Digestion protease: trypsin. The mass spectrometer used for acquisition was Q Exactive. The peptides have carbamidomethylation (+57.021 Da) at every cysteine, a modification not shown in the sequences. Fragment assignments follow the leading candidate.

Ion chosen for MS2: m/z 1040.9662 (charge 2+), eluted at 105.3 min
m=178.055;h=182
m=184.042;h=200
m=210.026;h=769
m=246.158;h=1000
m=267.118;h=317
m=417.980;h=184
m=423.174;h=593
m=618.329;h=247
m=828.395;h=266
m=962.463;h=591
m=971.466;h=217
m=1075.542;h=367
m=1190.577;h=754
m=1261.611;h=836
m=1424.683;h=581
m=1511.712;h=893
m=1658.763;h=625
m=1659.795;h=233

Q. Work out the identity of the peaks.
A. {"y2": 246.158, "a2": 267.118, "b3": 423.174, "y6": 618.329, "y9": 962.463, "y10": 1075.542, "y11": 1190.577, "y12": 1261.611, "y13": 1424.683, "y14": 1511.712, "y15": 1658.763}

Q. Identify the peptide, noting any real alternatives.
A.
- MYQFSYADIQTDSVADAR | near certain

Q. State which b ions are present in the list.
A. b3.

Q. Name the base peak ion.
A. Peak m/z 246.158 -> y2: the last 2 residues (AR), charge 1+.

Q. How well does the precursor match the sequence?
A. The theoretical value, m/z 1040.9677, yields a relative error of -1.4 ppm.